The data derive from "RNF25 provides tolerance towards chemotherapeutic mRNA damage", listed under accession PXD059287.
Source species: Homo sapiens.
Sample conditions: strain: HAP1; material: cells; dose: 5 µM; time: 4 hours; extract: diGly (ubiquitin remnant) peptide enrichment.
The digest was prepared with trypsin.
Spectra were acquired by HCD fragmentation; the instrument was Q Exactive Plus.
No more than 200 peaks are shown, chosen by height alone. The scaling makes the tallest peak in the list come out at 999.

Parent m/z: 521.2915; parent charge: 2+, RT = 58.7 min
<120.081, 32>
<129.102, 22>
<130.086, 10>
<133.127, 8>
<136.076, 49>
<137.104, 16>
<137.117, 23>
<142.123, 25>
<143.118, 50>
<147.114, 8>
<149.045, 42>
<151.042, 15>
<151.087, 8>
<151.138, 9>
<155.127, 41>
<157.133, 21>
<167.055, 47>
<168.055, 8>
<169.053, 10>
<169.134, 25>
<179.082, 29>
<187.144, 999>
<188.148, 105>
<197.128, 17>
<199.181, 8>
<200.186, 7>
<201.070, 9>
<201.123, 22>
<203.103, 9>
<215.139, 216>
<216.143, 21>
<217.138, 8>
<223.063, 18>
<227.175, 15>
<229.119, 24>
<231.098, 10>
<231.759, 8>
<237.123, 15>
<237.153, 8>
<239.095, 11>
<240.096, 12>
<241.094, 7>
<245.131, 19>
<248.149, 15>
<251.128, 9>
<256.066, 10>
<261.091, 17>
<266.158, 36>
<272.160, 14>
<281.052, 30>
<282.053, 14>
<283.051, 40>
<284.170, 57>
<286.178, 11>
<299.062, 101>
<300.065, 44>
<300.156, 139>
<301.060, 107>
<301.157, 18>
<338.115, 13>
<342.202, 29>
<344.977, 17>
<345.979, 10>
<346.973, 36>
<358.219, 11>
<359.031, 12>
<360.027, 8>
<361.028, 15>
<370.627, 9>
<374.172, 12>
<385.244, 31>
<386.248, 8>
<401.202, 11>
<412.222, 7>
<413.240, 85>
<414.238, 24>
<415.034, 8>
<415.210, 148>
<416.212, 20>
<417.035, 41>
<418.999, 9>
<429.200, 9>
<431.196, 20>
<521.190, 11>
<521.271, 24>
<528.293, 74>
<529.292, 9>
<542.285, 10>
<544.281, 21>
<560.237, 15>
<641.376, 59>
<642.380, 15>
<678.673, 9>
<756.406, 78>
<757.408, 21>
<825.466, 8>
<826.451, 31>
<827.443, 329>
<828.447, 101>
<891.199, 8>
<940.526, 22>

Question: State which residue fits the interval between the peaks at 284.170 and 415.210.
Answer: The residue matching the gap of 131.040 is methionine (M), residue mass 131.040.

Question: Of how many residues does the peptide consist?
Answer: 9 residues long.

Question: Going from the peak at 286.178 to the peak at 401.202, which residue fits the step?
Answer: The match is aspartate (D): gap 115.024, residue mass 115.027.

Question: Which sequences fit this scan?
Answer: TLADIIMEK(+8.01)
Probability correct: 99%

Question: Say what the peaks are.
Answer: 137.117 (y1-H2O), 155.127 (y1), 187.144 (a2), 188.148 (a2 isotope), 197.128 (b2-H2O), 199.181 (internal-II-CO), 201.123 (internal-DI-CO), 215.139 (b2), 216.143 (b2 isotope), 217.138 (internal-IM-CO), 227.175 (internal-II), 229.119 (internal-DI), 245.131 (internal-IM), 261.091 (internal-ME), 266.158 (y2-H2O), 284.170 (y2), 286.178 (b3), 300.156 (internal-LAD), 301.157 (internal-LAD isotope), 342.202 (internal-DII), 358.219 (internal-IIM), 374.172 (internal-IME), 401.202 (b4), 413.240 (internal-LADI), 415.210 (y3), 416.212 (y3 isotope), 528.293 (y4), 641.376 (y5), 642.380 (y5 isotope), 756.406 (y6), 757.408 (y6 isotope), 827.443 (y7), 828.447 (y7 isotope), 940.526 (y8)

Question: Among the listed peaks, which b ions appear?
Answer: b2, b3 and b4.

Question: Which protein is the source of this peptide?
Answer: Bystin (BYSL, Q13895), residues 146 to 154.

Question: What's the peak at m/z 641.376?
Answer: The peak at m/z 641.376 is y5: the last 5 residues (IIMEK), charge 1+.